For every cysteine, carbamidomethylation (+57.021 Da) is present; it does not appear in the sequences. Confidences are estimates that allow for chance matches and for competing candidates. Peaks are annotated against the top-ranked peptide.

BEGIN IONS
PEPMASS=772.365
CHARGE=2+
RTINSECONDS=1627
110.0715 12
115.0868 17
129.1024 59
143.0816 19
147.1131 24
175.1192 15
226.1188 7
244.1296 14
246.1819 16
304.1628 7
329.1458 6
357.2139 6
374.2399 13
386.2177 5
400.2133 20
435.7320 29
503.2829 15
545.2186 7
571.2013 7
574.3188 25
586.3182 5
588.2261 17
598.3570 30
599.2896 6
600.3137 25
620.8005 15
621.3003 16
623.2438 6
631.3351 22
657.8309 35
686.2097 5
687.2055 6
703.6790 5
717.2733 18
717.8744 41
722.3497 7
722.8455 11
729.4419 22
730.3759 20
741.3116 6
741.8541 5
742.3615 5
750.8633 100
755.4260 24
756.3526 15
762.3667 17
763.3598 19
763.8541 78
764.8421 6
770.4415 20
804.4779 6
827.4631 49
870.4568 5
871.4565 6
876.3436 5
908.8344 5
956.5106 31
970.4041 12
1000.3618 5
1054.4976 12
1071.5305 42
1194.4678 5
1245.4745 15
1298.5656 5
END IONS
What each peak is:
- y1+, 147.1131
- y2+, 246.1819
- y3+, 374.2399
- y4+, 503.2829
- y5+, 574.3188
- y7+, 770.4415
- y8+, 827.4631
- y9+, 956.5106
- y10+, 1071.5305
- y11++, 600.3137
- y12++, 657.8309
- y13++, 722.3497
- b5+, 588.2261
- b6+, 717.2733
- b9+, 970.4041
- b12+, 1298.5656
- y1-H2O+, 129.1024
- y3-NH3+, 357.2139
- y10-NH3+, 1054.4976
- b5-NH3+, 571.2013
- precursor-H2O++, 763.3598
- precursor-NH3++, 763.8541
- int. DK, 244.1296
- int. AEQ, 329.1458
- y13++ M+1, 722.8455
Suggested sequence: (carb)-GEDKDEGPVAEQVK (prob. 99%)
Mods: carbamylation on the N-terminus | Calculated monoisotopic mass: 1542.7162 Da | Share of listed intensity explained: 50% | Bond coverage: 12 of 13

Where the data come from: Sampled organism(s): Homo sapiens. Recorded for this sample: strain: U2OS; treatment: hydroxyurea; time: 24 h; extract: His10-SUMO-2 conjugate purification (denaturing). Peptides were produced with trypsin as the protease. Fragmentation technique: HCD.